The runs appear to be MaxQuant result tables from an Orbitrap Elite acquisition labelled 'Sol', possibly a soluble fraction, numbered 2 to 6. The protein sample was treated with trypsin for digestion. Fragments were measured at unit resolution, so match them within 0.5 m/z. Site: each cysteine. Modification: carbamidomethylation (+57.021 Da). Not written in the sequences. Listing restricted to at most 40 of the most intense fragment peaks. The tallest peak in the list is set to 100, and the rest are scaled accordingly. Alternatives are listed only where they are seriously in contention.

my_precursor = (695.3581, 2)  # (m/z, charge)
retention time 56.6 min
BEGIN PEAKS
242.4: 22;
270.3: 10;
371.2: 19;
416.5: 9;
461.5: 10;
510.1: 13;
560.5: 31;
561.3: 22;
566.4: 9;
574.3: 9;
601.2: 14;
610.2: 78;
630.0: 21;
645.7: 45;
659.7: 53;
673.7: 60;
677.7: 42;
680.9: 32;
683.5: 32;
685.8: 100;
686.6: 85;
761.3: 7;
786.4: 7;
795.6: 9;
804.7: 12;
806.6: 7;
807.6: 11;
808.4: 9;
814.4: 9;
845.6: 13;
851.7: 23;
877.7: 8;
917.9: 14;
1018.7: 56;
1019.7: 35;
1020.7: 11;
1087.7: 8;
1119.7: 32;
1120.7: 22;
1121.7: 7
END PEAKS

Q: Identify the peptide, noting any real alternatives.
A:
1. RNTEESSSPVRK [confident, 98%]

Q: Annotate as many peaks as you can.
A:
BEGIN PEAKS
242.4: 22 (?);
270.3: 10 (?);
371.2: 19 (?);
416.5: 9 (?);
461.5: 10 (?);
510.1: 13 (y9^2+);
560.5: 31 (y10^2+);
561.3: 22 (?);
566.4: 9 (?);
574.3: 9 (?);
601.2: 14 (?);
610.2: 78 (?);
630.0: 21 (?);
645.7: 45 (?);
659.7: 53 (?);
673.7: 60 (y6);
677.7: 42 (?);
680.9: 32 (?);
683.5: 32 (?);
685.8: 100 (?);
686.6: 85 (?);
761.3: 7 (?);
786.4: 7 (b7-H2O);
795.6: 9 (?);
804.7: 12 (b7);
806.6: 7 (?);
807.6: 11 (?);
808.4: 9 (?);
814.4: 9 (?);
845.6: 13 (?);
851.7: 23 (?);
877.7: 8 (?);
917.9: 14 (?);
1018.7: 56 (y9);
1019.7: 35 (y9 isotope);
1020.7: 11 (?);
1087.7: 8 (b10);
1119.7: 32 (y10);
1120.7: 22 (y10 isotope);
1121.7: 7 (?)
END PEAKS

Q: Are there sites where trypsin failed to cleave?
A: 2 left uncut: after R1 and R11.

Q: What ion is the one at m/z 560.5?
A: m/z 560.5 = y10^2+; the last 10 residues (TEESSSPVRK), charge 2+.

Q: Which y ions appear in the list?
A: y6, y9 and y10.

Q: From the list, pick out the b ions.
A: b7 and b10.